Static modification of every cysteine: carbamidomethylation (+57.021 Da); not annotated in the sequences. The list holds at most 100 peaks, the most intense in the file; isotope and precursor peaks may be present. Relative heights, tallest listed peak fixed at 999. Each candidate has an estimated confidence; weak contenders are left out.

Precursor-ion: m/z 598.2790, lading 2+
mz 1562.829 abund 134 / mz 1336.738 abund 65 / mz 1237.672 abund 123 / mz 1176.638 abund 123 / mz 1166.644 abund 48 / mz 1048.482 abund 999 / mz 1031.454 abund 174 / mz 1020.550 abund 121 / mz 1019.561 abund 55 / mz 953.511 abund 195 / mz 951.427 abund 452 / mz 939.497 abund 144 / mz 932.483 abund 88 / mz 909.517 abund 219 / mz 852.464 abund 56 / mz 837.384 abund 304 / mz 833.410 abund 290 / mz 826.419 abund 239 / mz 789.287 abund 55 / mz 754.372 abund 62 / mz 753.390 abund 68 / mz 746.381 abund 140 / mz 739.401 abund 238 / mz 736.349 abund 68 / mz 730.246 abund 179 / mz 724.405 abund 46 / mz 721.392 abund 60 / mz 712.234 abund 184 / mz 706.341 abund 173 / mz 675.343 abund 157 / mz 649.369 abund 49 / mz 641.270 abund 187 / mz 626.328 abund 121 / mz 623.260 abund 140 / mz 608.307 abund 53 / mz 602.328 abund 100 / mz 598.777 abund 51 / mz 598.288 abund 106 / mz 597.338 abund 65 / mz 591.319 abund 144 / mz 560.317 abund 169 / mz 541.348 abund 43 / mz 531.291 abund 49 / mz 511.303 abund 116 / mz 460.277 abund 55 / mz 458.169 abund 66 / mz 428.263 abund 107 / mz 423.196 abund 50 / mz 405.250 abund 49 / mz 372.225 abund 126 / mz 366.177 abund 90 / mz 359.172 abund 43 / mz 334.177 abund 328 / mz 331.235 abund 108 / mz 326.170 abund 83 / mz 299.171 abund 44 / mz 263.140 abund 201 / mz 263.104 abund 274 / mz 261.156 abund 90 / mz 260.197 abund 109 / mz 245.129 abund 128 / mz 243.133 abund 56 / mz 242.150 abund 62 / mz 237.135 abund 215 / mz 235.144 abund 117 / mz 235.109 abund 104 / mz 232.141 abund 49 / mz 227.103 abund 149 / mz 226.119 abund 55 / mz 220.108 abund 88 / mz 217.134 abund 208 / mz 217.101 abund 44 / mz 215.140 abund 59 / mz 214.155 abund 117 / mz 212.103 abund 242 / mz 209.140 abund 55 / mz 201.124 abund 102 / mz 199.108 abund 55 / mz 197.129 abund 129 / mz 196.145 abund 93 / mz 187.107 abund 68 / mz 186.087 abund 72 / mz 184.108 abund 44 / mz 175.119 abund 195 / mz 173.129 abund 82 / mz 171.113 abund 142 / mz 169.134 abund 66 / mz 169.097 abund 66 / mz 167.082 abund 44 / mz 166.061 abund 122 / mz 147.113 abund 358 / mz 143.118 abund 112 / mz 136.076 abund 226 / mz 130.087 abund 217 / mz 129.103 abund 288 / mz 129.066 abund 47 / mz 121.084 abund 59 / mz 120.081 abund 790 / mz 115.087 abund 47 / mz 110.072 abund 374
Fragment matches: y(1) +K (147.113), y(2) +L (260.197), y(3) +A (331.235), y(4) +E (460.277), y(5) +M (591.319), y(6) +D (706.341), y(7) +M (837.384), y(8) +N (951.427), y(9) +P (1048.482), b(2) +FP (245.129), b(3) +N (359.172), y(1)-H2O (129.103), y(1)-NH3 (130.087), y(9)-NH3 (1031.454), a(2) (217.134), internal PNMD (458.169), imm. F (120.081), imm. F isotope (121.084)
Possible peptides:
- FPNMDMEALK | 99%
Formula: C52H82N12O16S2; Calculated monoisotopic mass: 1194.5413 Da; Mass error: +1.8 ppm; Share of listed intensity explained: 33%; Cleavages seen: 9 of 9; Precursor neutral mass: 1194.543 Da; Residues the ladder does not order: none

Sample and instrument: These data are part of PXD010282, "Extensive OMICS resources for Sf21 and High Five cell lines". The study's record names Spodoptera frugiperda and Trichoplusia ni. The protein sample was treated with trypsin for digestion. Fragment peaks have been charge-reduced to 1+ wherever their charge could be determined.